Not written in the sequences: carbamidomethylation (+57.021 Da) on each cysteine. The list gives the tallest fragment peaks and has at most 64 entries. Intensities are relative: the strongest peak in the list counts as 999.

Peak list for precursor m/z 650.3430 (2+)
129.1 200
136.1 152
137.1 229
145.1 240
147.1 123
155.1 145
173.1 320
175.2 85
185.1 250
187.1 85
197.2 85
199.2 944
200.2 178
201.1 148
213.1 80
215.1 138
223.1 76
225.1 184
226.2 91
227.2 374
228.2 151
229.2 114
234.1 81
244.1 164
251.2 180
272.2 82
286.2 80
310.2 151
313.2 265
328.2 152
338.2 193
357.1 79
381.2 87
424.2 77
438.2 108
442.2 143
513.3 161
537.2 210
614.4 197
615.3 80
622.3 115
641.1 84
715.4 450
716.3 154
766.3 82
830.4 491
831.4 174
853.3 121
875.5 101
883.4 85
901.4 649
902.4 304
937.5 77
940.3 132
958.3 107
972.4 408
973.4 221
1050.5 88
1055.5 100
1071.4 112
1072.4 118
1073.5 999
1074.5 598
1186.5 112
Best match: LITAADTTAEQR(+10.01) - 99%
Modifications: a heavy SILAC label on R12 | Theoretical neutral mass: 1298.6706 Da | Cleavages seen: 11 of 11 | Protein match: DNA methyltransferase 1-associated protein 1 (DMAP1, Q9NPF5) | Position in protein: 271-282 | Precursor neutral mass: 1298.671 Da | Stretches of unproven order: none
Peak labels: 185.1 y1; 199.2 a2; 227.2 b2; 310.2 b3-H2O; 313.2 y2; 328.2 b3; 381.2 b4-H2O; 424.2 y3-H2O; 442.2 y3; 513.3 y4; 537.2 y10²⁺; 614.4 y5; 615.3 y5+i; 715.4 y6; 716.3 y6+i; 830.4 y7; 831.4 y7+i; 883.4 y8-H2O; 901.4 y8; 902.4 y8+i; 972.4 y9; 973.4 y9+i; 1055.5 y10-H2O; 1073.5 y10; 1074.5 y10+i; 1186.5 y11

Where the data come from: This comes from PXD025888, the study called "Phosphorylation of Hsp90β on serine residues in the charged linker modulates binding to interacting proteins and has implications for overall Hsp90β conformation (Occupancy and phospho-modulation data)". Material from Homo sapiens was analysed. Acquisition was done on Orbitrap Fusion. Fragment tolerance: 0.5 m/z.